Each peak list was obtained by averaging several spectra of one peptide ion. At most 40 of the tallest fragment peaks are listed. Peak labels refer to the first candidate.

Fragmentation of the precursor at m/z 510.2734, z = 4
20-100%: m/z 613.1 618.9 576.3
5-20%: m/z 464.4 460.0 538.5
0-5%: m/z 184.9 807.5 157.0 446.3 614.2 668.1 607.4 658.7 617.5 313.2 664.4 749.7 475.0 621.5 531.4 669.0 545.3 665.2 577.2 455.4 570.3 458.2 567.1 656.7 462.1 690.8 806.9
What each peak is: 446.3 y_4+ | 668.1 y_12++ | 538.5 y_14+++ | 576.3 y_15+++ | 618.9 y_16+++ | 184.9 b_2+
Likeliest peptide: AIQLDYTTAHEHLVSAIR
Certainty: 0.99
Modifications: none
Matched intensity: 47%
Bond coverage: 5 of 17
Organism: Schizosaccharomyces pombe
Stretches of unproven order: A1-I2, D5-Y6, T7-V14, S15-R18

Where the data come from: The biological material was derived from Schizosaccharomyces pombe. Acquired with CID fragmentation. Fragment tolerance: 0.5 m/z.